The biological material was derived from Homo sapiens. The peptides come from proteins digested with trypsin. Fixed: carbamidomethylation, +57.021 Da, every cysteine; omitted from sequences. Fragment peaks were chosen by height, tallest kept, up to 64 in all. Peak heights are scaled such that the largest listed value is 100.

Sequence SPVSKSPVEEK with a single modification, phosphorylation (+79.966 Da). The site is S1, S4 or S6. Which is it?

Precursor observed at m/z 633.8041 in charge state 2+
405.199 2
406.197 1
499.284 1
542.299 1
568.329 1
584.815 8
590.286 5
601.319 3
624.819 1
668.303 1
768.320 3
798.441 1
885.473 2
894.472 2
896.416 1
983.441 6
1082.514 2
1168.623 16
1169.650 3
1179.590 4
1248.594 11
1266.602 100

S6 bears the modification, and the peptide is SPVSKS(ph)PVEEK. Take b5 at 499.284, y6 at 768.320 and y7 at 896.416: this evidence fits S6 and not S4. A fit to y10(2+) at 590.286, y6 at 768.320 and y8 at 983.441 is obtained with S6 and not with S1.

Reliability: confident
Peak annotations: 405.20 = y3, 499.28 = b5, 584.82 = prec-H3PO4(2+), 590.29 = y10(2+), 601.32 = y5, 768.32 = y6, 798.44 = y7-H3PO4, 885.47 = y8-H3PO4, 896.42 = y7, 983.44 = y8, 1082.51 = y9, 1266.60 = prec